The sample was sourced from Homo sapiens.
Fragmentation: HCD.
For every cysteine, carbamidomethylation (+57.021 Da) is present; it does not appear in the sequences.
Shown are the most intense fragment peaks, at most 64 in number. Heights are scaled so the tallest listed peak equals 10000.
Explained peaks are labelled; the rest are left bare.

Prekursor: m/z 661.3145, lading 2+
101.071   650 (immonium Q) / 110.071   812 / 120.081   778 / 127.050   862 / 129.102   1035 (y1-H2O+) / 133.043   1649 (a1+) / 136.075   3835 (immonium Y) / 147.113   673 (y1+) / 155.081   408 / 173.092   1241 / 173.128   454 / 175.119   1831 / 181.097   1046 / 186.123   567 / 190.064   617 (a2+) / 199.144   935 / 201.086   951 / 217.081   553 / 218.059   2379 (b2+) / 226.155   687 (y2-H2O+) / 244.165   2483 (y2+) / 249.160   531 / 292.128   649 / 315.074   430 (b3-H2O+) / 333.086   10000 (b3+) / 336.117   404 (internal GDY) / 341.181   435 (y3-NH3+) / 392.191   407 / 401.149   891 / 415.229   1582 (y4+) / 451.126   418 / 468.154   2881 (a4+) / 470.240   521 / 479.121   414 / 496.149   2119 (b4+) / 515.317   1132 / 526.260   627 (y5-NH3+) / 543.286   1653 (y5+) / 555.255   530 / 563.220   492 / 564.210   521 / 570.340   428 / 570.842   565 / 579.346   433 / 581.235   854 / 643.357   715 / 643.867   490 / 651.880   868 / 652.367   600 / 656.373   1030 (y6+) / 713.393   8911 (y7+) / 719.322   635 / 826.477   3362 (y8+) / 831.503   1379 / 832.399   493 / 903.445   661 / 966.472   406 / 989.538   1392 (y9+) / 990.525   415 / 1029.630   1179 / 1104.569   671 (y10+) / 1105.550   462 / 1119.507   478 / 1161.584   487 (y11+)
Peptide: CGDYIGLQGNPK
Conf.: near certain, 99%
PTMs: only the fixed ones | Theoretical neutral mass: 1320.6132 Da | Precursor mass error: +0.9 ppm | Intensity explained: 64% | Protein's organism: Homo sapiens | Neutral mass: 1320.614 Da | Order not fixed by the main ion series: G9-N10